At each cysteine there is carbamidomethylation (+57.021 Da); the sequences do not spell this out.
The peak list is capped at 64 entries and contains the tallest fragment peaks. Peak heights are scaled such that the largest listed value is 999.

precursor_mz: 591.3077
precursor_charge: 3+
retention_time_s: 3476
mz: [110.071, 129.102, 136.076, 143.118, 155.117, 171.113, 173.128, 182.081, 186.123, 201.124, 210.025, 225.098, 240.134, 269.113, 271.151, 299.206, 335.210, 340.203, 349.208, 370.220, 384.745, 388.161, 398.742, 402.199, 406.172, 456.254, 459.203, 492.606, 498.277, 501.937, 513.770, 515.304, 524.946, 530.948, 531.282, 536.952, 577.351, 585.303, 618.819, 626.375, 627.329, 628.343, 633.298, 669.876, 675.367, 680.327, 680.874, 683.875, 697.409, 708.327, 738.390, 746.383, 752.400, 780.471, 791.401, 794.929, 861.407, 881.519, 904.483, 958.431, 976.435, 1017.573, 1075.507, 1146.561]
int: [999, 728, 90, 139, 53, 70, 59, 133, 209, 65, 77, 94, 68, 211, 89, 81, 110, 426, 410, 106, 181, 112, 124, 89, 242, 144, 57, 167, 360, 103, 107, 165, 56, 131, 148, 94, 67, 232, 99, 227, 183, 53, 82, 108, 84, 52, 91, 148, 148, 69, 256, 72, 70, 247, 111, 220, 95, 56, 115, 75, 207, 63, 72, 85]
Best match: NRVQKAVDDLNLHSY
Chance of being right: 0.99
Could also be: none close
Formula: C76H122N24O25 | Theoretical neutral mass: 1770.9013 Da | Precursor error: -0.0 ppm | Share of listed intensity explained: 58% | Cleavages seen: 13 of 14 | Neutral mass: 1770.901 Da | Order not shown by the fragments: N1-R2
Assigned peaks: {"H immonium": 110.071, "b6-H2O++": 340.203, "b6++": 349.208, "b4+": 498.277, "y3+": 406.172, "p-H2O+++": 585.303, "b5+": 626.375, "y2+": 269.113, "y8+": 976.435, "b11++": 627.329, "b6+": 697.409, "b12++": 683.875, "b8++": 456.254, "internal-AV-CO": 143.118, "y1+": 182.081, "b7++": 398.742, "y3-H2O+": 388.161, "b9++": 513.770, "b3+": 370.220, "b11-NH3++": 618.819, "y7+": 861.407, "internal-HS": 225.098, "Y immonium": 136.076, "b2+": 271.151, "b12-NH3++": 675.367, "y5+": 633.298, "internal-KAV": 299.206, "y8-H2O+": 958.431, "y6+": 746.383, "y9+": 1075.507, "b13++": 752.400, "internal-AV": 171.113}

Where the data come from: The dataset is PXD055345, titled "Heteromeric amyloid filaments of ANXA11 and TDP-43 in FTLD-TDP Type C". This sample is of Homo sapiens origin. Sample details: material: prefrontal cortex, sarkosyl-insoluble filament extract; clinical group: FTLD-TDP type C; extract: sarkosyl-insoluble, chymotrypsin digest; fraction: 3. Protein cleavage by chymotrypsin. Acquisition details: instrument Q Exactive Plus, fragmentation HCD.